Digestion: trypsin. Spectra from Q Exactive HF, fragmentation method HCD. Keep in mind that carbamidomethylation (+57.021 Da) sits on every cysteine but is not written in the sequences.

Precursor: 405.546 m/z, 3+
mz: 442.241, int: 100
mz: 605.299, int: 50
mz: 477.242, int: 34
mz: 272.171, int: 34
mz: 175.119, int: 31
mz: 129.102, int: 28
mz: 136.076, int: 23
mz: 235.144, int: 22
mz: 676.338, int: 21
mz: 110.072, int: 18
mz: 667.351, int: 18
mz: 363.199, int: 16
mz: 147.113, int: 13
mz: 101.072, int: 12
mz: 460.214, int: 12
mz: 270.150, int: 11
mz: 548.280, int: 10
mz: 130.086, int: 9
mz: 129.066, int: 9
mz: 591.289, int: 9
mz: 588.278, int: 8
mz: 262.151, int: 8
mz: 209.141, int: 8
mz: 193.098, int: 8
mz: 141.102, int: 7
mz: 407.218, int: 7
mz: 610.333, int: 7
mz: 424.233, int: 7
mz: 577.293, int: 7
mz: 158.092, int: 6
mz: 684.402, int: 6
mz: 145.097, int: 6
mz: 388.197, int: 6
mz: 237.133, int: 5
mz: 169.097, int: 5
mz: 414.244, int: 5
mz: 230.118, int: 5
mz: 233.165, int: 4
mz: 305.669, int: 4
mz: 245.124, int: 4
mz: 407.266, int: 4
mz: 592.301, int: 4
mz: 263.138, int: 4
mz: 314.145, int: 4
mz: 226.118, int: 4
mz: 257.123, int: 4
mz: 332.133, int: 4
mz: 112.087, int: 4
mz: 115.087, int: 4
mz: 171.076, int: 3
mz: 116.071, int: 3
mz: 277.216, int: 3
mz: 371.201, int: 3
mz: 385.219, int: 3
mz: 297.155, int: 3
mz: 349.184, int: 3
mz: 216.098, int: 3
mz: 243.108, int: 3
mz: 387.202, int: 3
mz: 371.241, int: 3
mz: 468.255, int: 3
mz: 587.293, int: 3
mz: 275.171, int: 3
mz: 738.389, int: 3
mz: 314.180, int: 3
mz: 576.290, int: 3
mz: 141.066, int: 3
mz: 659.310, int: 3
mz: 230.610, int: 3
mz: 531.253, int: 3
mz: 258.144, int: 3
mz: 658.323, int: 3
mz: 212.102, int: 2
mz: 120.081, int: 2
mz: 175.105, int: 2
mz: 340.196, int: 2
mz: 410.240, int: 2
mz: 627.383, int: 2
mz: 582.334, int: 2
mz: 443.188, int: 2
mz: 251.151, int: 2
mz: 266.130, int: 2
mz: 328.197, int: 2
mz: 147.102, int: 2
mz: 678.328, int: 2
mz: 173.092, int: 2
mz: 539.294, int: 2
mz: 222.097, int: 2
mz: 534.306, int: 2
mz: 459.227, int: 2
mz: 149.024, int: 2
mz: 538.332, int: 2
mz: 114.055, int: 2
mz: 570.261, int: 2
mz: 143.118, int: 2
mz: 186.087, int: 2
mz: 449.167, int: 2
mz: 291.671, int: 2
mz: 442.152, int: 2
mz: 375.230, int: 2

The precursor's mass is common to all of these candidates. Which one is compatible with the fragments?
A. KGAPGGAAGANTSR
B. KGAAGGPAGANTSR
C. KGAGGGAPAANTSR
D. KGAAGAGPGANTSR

Option B. How many b and y ions match? 14 for A, 17 for B, 9 for C and 12 for D.

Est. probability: 0.99
What each peak is:
- b6, 442.241
- y6, 605.299
- y4, 477.242
- y1, 175.119
- y7, 676.338
- b9, 667.351
- y3, 363.199
- int GA-28, 101.072
- y4-17, 460.214
- b7(2+), 270.150
- y5, 548.280
- int GA, 129.066
- y6-17, 588.278
- y2, 262.151
- b8, 610.333
- b6-18, 424.233
- y1-17, 158.092
- b2-17, 169.097
- a6, 414.244
- y4-18(2+), 230.118
- b8(2+), 305.669
- y2-17, 245.124
- int AGAN, 314.145
- int GPA, 226.118
- int GAAG, 257.123
- imm. R-17, 112.087
- b5, 385.219
- b8-17(2+), 297.155
- int NT, 216.098
- int GAN, 243.108
- y8(2+), 387.202
- y6-18, 587.293
- b10, 738.389
- y7-17, 659.310
- y4-17(2+), 230.610
- y5-17, 531.253
- y7-18, 658.323
- int GGP, 212.102
- b3-18(2+), 120.081
- a8, 582.334
- y5-17(2+), 266.130
- b4, 328.197
- b7, 539.294
- y4-18, 459.227
- int AN, 186.087